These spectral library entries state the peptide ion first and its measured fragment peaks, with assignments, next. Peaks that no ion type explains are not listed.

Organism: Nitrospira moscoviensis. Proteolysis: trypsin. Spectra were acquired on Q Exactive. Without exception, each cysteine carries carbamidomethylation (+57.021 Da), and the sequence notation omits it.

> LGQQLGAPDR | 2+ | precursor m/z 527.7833
84.044;21.7(imm Q-17) 86.097;100.0(imm L/I)
101.071;62.2(imm Q) 141.102;7.3(internal-AP-28)
143.117;6.9(a2) 169.097;7.4(internal-AP)
171.112;15.4(b2) 175.118;55.1(y1)
186.087;18.0(internal-GQ) 257.124;7.1(internal-QQ)
299.169;16.5(b3) 314.145;12.8(internal-GQQ)
370.170;13.4(y3-17) 387.197;28.5(y3)
410.200;6.8(b4-17) 433.724;14.1(y8-18^2)
458.232;11.3(y4) 515.255;87.0(y5)
628.338;44.8(y6) 739.368;7.2(y7-17)
756.401;20.8(y7)
Confidence in the match: 0.99

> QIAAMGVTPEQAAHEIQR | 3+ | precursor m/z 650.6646
157.096;12.7(internal-GV) 175.118;22.0(y1)
189.068;14.3(internal-MG) 199.106;16.9(internal-TP)
200.101;11.0(internal-QA) 214.154;91.5(a2)
224.138;19.5(b2-18) 227.101;20.8(internal-PE)
242.148;24.0(b2) 258.144;18.7(internal-GVT)
260.105;11.7(internal-AMG) 295.175;16.7(b3-18)
296.158;73.4(b3-17) 303.175;11.8(y2)
313.185;13.8(b3) 331.142;11.1(internal-AAMG)
341.683;11.7(y5^2) 355.159;21.4(internal-PEQ)
366.211;18.3(b4-18) 367.194;34.0(b4-17)
416.259;21.7(y3) 467.743;10.2(y8-18^2)
468.239;15.3(y8-17^2) 545.301;24.2(y4)
554.272;14.8(b6-18) 589.796;89.3(y10^2)
640.319;31.1(y11^2) 653.341;11.9(b7-18)
682.360;41.6(y5) 753.396;40.5(y6)
824.431;41.1(y7) 952.487;29.2(y8)
1081.531;16.0(y9) 1178.583;100.0(y10)
1279.633;27.2(y11)
Confidence in the match: 0.99

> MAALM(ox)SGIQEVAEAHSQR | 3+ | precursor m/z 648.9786
175.088;35.4(a2) 175.117;48.4(y1)
203.084;79.2(b2) 235.073;26.1(internal-M(ox)S)
274.120;100.0(b3) 527.268;36.4(y4)
598.302;33.5(y5) 706.350;25.4(y13^2)
727.343;30.9(y6) 798.384;83.9(y7)
897.448;43.7(y8) 1026.487;47.7(y9)
1154.559;45.0(y10)
Confidence in the match: 0.99